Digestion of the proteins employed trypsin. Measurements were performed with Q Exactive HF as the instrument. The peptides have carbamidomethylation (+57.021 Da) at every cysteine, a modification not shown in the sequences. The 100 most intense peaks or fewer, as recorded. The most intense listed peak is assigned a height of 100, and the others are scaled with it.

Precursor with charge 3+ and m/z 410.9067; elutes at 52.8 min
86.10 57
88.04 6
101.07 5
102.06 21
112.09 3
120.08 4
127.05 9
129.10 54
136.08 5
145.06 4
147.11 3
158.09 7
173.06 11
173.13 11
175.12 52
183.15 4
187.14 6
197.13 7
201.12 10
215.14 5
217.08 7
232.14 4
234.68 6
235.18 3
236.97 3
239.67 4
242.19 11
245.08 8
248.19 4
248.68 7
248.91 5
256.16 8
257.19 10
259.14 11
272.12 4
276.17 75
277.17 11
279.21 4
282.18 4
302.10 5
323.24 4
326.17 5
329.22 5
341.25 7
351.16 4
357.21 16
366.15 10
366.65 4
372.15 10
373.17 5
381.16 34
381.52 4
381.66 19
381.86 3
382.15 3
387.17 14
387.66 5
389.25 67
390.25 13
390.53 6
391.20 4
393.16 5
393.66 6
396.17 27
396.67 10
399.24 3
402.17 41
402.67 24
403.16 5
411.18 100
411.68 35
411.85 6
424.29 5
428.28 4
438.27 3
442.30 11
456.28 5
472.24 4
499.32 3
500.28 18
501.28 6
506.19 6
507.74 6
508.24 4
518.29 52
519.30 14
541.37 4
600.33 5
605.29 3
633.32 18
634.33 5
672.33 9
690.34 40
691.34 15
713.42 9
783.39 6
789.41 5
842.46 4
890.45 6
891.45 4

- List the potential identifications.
  LKVTVGDEITR (prob. 0.99)

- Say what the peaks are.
  86.10 = Imm-L/I | 88.04 = Imm-D | 102.06 = Imm-E | 112.09 = Imm-R-NH3 | 145.06 = int. GD-CO | 158.09 = y1-NH3 | 173.06 = int. GD | 173.13 = int. VT-CO | 175.12 = y1 | 187.14 = int. IT-CO | 197.13 = int. IT-H2O | 201.12 = int. VT | 215.14 = int. IT | 217.08 = int. DE-CO | 242.19 = b2 | 245.08 = int. DE | 259.14 = y2-NH3 | 272.12 = int. VGD | 276.17 = y2 | 277.17 = y2 isotope | 302.10 = int. GDE | 323.24 = b3-H2O | 329.22 = int. KVT | 341.25 = b3 | 357.21 = b7(2+) | 373.17 = int. TVGD | 389.25 = y3 | 390.25 = y3 isotope | 424.29 = b4-H2O | 428.28 = int. KVTV | 442.30 = b4 | 500.28 = y4-H2O | 501.28 = y4-H2O isotope | 518.29 = y4 | 519.30 = y4 isotope | 541.37 = b5 | 633.32 = y5 | 672.33 = y6-H2O | 690.34 = y6 | 691.34 = y6 isotope | 713.42 = b7 | 789.41 = y7 | 842.46 = b8 | 890.45 = y8 | 891.45 = y8 isotope

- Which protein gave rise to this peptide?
  DNA-directed RNA polymerase subunit beta' (rpoC, A0ABM5M3F4), residues 1010 to 1020.

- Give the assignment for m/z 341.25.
  What appears at m/z 341.25 is b3, namely the first 3 residues (LKV), charge 1+.